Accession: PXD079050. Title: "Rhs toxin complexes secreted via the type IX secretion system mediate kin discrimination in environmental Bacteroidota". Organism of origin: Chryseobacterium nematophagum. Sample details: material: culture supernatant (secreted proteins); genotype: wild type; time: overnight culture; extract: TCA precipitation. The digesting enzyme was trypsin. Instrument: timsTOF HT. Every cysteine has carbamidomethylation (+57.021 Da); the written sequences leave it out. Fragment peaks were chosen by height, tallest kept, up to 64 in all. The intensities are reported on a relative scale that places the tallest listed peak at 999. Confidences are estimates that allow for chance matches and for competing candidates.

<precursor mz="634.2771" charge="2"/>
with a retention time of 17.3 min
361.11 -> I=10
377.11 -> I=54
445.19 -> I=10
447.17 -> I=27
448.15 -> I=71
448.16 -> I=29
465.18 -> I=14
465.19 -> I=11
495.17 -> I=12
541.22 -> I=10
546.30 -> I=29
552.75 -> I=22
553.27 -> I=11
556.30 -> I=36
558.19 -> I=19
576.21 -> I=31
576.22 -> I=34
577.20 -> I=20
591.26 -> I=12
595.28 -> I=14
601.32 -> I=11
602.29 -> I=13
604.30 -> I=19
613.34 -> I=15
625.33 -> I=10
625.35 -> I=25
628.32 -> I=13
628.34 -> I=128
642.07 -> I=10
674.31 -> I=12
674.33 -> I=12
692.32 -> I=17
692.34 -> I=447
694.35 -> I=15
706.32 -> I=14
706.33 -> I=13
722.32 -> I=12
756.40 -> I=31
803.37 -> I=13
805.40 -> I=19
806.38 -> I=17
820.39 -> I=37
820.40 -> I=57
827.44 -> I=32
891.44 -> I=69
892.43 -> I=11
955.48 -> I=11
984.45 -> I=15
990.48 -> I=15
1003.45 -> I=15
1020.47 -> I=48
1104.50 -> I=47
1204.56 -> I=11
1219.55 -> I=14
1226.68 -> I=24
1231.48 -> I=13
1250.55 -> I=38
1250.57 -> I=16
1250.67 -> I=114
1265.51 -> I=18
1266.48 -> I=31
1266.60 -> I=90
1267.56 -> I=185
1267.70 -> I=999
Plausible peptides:
1) SCQ(+0.98)AQPTTM(+15.99)AR (prob. 0.99)
Modifications: deamidation on Q3 and oxidation on M9; Monoisotopic mass: 1266.5333 Da; Intensity explained: 32%; Neutral mass: 1266.540 Da
Fragment assignments: 595.28 -> y5, 692.34 -> y6, 820.40 -> y7, 891.44 -> y8, 1020.47 -> y9, 377.11 -> b3, 448.15 -> b4, 576.21 -> b5, 628.34 -> y6-64, 674.33 -> y6-18, 756.40 -> y7-64, 803.37 -> y7-17, 827.44 -> y8-64, 1003.45 -> y9-17, 558.19 -> b5-18